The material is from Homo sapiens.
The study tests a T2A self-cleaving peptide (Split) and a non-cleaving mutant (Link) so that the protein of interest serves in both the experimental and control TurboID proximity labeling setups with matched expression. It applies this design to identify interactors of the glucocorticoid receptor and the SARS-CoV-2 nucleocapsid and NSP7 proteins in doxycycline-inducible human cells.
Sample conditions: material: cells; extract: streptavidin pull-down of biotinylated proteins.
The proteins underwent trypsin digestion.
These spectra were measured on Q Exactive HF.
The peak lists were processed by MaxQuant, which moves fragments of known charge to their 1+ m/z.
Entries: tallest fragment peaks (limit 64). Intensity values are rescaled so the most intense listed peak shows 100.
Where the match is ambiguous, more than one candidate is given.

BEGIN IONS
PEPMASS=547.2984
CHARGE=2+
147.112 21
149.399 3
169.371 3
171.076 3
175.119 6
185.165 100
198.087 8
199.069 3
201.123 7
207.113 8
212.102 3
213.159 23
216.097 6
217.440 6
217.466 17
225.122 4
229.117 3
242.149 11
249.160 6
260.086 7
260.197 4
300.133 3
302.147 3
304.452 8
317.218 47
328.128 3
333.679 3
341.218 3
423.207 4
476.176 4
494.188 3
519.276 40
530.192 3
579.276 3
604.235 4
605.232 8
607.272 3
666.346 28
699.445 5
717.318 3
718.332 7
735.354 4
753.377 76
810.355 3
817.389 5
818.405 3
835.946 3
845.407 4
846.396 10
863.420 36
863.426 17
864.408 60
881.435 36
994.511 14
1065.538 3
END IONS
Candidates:
1) VIQSVAN[+0.9840]YAK (very likely)
Mods: deamidation on N7 | Chemical formula: C49H80N12O16 | Precursor mass error: +0.7 ppm | Backbone bonds with an ion: 5 of 9 | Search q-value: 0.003 | Organism: Homo sapiens | Stretches of unproven order: V5-A9
Annotation:
147.112 → y1
185.165 → a2
198.087 → internal-QS-18
201.123 → y2-17
213.159 → b2
216.097 → internal-QS
242.149 → internal-IQ
333.679 → y6^2
341.218 → b3
666.346 → y6
753.377 → y7
863.426 → y8-18
864.408 → y8-17
881.435 → y8
994.511 → y9